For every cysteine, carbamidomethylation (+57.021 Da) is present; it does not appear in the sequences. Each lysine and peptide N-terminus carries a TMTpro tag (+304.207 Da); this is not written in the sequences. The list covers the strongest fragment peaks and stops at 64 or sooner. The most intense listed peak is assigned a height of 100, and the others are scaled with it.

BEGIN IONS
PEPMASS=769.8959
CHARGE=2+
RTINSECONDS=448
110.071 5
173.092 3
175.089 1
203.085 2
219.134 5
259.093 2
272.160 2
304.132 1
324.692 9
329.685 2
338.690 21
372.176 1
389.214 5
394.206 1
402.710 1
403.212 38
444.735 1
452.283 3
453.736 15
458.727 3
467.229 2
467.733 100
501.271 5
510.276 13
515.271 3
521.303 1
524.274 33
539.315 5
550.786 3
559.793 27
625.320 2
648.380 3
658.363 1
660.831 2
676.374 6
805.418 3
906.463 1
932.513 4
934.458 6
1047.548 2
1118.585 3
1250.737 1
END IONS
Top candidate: FSHEEIAMATV
Probability correct: 99%
Chemical formula: C62[13C]7H108N14[15N]2O21S
Calculated monoisotopic mass: 1537.7771 Da
Mass error: +0.1 ppm
Explained intensity: 66%
Backbone bonds with an ion: 9 of 10
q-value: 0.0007
Protein: Fructose-bisphosphate aldolase A (ALDOA, P04075)
Protein positions: 244-254
Organism: Homo sapiens
Neutral mass: 1537.777 Da
Cleavage: one end was not made by the enzyme
Order not shown by the fragments: T10-V11
Peak annotations: imm. H (110.071); internal-AT (173.092); internal-AM-CO (175.089); internal-AM (203.085); y2 (219.134); internal-EE (259.093); y3-H2O (272.160); internal-MAT (304.132); internal-EEI (372.176); b1 (452.283); b5-H2O^2+ (458.727); b5^2+ (467.733); b6-H2O^2+ (515.271); b2-H2O (521.303); b6^2+ (524.274); b2 (539.315); b7-H2O^2+ (550.786); b7^2+ (559.793); b8^2+ (625.320); a3 (648.380); b3-H2O (658.363); b9^2+ (660.831); b3 (676.374); b4 (805.418); a5 (906.463); b5 (934.458); b6 (1047.548); b7 (1118.585)

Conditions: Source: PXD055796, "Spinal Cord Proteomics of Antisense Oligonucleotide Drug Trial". The biological material was derived from Homo sapiens. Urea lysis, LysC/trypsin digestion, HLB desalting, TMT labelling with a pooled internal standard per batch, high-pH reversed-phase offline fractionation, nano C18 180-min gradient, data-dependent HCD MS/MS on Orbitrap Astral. Sample details: run type: fraction series; material: spinal cord tissue; extract: high-pH reversed-phase peptide fraction; fraction: 62. Digested with trypsin. Precursors were fragmented using HCD; instrument: Orbitrap Astral.